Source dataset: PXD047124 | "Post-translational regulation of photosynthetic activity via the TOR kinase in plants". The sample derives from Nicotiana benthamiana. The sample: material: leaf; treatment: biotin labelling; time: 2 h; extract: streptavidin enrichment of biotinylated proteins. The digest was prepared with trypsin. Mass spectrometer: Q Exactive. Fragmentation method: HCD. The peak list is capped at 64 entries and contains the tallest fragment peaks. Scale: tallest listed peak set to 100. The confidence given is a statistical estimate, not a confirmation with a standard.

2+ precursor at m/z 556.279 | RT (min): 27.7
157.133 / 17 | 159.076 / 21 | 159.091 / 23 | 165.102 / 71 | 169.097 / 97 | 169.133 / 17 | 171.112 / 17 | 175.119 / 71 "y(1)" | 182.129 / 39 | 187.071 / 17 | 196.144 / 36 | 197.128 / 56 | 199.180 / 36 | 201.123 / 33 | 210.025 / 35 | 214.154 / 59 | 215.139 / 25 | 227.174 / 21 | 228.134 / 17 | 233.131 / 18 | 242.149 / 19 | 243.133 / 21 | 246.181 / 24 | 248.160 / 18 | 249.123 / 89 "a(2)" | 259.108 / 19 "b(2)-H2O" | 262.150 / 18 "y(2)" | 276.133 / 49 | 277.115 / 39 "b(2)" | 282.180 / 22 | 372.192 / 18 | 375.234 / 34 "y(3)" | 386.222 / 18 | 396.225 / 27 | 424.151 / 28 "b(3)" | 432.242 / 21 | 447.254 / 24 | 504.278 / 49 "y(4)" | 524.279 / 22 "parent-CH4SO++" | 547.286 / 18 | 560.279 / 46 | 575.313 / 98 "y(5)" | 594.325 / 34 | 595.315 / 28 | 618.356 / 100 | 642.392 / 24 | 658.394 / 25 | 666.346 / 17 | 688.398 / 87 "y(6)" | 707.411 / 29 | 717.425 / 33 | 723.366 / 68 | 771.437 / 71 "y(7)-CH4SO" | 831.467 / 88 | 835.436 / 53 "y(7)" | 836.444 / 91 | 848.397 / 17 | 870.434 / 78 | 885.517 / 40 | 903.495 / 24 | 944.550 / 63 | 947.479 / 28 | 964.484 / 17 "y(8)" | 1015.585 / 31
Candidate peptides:
1. FEM(ox)LAELSR 0.99
Backbone bonds with an ion: 8 of 8
Likely also present: FQELFAQTK (2+), giving y(2) 248.160, b(2) 276.133, y(4) 447.254, y(5) 594.325, y(6) 707.411, y(7) 836.444